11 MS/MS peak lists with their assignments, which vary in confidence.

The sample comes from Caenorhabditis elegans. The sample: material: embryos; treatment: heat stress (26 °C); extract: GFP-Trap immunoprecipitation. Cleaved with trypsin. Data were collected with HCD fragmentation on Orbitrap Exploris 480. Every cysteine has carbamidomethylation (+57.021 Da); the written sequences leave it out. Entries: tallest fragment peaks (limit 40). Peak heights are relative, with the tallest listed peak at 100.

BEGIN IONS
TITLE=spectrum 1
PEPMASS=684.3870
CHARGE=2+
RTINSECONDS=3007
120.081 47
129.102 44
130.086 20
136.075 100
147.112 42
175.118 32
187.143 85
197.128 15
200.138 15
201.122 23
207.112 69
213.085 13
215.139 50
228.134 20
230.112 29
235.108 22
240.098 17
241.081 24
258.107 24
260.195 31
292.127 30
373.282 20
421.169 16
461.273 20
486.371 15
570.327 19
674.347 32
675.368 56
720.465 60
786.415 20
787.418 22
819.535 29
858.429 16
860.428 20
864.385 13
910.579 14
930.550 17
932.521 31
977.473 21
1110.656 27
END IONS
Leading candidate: QEYQVAYIILK
P(correct): 90%
Peak labels: 129.102: y1-H2O, 130.086: y1-NH3, 136.075: imm. Y, 147.112: y1, 200.138: int QV-CO, 207.112: int AY-CO, 228.134: int QV, 230.112: a2, 235.108: int AY, 240.098: b2-H2O, 241.081: b2-NH3, 258.107: b2, 260.195: y2, 292.127: int YQ, 373.282: y3, 421.169: b3, 461.273: int AYII, 486.371: y4, 675.368: p-H2O²⁺, 720.465: y6, 819.535: y7, 864.385: b7-H2O, 930.550: y8-NH3, 977.473: b8-H2O, 1110.656: y9

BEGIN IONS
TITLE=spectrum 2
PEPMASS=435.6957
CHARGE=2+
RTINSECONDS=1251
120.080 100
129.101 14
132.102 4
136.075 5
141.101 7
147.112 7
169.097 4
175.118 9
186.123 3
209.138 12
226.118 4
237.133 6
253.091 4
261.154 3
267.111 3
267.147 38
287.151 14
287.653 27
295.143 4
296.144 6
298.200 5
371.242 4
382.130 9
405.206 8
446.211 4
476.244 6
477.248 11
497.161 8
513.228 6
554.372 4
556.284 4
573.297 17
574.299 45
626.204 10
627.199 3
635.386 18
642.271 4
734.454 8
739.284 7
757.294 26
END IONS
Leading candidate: LDEHDEL
P(correct): 70%
Peak labels: 132.102: y1, 513.228: y4, 642.271: y5, 739.284: b6, 757.294: y6

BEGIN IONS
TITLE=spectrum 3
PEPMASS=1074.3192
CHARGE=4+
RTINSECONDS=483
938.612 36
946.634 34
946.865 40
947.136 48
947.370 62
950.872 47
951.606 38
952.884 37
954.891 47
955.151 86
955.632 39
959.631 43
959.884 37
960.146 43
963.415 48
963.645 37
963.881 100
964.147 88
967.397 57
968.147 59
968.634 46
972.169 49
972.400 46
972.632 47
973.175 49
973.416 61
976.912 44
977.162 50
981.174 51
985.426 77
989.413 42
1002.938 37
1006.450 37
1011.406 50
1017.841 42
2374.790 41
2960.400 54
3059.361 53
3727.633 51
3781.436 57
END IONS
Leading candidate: unidentified

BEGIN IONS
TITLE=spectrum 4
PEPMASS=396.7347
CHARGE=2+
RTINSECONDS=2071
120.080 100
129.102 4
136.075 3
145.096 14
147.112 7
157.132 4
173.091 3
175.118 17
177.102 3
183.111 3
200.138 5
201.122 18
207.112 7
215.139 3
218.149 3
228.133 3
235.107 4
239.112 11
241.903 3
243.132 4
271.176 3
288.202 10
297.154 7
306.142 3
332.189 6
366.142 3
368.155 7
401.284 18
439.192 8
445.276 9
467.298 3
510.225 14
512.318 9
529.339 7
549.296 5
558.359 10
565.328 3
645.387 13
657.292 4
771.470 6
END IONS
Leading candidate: FSILNAK
P(correct): 95%
Peak labels: 120.080: imm. F, 129.102: y1-H2O, 147.112: y1, 200.138: y2-H2O, 201.122: y2-NH3, 207.112: a2, 218.149: y2, 228.133: int LN, 235.107: b2, 332.189: y3, 445.276: y4, 558.359: y5, 645.387: y6

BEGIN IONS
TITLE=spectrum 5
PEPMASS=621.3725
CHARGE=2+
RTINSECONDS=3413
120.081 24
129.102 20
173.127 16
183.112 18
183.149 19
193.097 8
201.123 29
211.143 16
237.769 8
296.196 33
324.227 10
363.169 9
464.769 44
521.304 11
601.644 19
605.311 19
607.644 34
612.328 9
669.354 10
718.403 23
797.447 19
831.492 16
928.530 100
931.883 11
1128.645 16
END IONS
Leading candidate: ISLPLLSEEKL
P(correct): 99%
Peak labels: 173.127: a2, 183.112: b2-H2O, 183.149: int LP-CO, 201.123: b2, 211.143: int LP, 296.196: b3-H2O, 324.227: int LPL, 464.769: y8²⁺, 605.311: y5, 928.530: y8, 1128.645: y10

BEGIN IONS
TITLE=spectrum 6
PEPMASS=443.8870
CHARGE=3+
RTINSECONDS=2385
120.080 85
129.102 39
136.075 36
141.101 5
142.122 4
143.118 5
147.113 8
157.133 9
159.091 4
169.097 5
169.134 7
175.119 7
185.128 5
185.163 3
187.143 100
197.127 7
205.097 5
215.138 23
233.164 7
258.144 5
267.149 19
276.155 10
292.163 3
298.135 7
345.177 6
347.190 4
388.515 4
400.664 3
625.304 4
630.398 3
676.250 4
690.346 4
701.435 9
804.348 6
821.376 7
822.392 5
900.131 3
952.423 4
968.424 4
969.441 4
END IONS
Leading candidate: unknown

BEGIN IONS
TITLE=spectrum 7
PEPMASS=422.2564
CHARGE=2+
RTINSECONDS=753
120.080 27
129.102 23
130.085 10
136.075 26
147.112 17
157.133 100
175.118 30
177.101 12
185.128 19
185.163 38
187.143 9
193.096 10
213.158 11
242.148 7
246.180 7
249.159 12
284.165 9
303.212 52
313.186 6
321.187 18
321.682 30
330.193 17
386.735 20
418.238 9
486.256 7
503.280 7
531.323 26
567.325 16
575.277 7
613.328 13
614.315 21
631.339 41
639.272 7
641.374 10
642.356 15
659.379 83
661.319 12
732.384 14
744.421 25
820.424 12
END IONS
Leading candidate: AIQLDKR
P(correct): 98%
Peak labels: 157.133: a2, 175.118: y1, 185.128: b2, 242.148: int IQ, 303.212: y2, 313.186: b3, 321.187: y5-H2O²⁺, 321.682: y5-NH3²⁺, 330.193: y5²⁺, 386.735: y6²⁺, 418.238: y3, 531.323: y4, 641.374: y5-H2O, 642.356: y5-NH3, 659.379: y5

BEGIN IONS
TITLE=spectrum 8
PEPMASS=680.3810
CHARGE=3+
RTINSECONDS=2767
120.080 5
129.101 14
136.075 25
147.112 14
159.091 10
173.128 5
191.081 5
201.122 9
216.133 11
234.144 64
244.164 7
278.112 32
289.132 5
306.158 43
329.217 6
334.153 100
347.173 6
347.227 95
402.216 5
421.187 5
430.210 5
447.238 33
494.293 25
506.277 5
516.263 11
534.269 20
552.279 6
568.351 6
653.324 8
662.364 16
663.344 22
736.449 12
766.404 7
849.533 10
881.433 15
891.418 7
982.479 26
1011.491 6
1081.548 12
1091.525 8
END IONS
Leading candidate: RLQAVPALVSIDNSPYAPK
P(correct): 85%
Peak labels: 129.101: y1-H2O, 136.075: imm. Y, 147.112: y1, 244.164: y2, 568.351: b5, 736.449: b7, 849.533: b8, 891.418: y8, 1091.525: y10

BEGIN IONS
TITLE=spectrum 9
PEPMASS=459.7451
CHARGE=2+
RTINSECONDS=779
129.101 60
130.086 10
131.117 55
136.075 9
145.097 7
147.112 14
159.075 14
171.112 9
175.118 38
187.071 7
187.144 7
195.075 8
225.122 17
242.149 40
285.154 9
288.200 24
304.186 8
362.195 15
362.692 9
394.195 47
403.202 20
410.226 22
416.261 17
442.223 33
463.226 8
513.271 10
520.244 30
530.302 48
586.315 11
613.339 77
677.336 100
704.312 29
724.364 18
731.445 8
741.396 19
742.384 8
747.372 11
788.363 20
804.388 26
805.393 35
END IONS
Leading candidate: LQM[+15.9949]NQLR
P(correct): 98%
Peak labels: 175.118: y1, 225.122: b2-NH3, 242.149: b2, 288.200: y2, 403.202: y6²⁺, 416.261: y3, 513.271: y4-NH3, 530.302: y4, 613.339: y5-CH4SO, 677.336: y5, 741.396: y6-CH4SO, 788.363: y6-NH3, 805.393: y6

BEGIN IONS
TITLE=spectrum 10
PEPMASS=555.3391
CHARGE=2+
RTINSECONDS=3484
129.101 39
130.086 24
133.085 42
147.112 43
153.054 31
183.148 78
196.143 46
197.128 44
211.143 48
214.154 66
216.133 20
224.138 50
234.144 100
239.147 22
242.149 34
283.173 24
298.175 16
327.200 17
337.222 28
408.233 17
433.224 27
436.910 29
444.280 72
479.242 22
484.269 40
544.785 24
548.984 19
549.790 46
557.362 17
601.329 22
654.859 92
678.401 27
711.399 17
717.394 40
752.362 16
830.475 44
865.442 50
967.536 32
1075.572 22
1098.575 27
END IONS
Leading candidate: unassigned

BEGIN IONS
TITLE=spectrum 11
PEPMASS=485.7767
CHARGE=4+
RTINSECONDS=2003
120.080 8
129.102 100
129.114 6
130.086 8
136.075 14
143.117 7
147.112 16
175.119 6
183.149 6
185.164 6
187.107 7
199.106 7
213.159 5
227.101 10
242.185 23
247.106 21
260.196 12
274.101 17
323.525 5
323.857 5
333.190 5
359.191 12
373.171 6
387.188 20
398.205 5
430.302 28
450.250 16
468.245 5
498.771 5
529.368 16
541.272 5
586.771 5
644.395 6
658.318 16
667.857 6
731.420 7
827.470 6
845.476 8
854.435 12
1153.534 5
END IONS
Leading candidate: not identified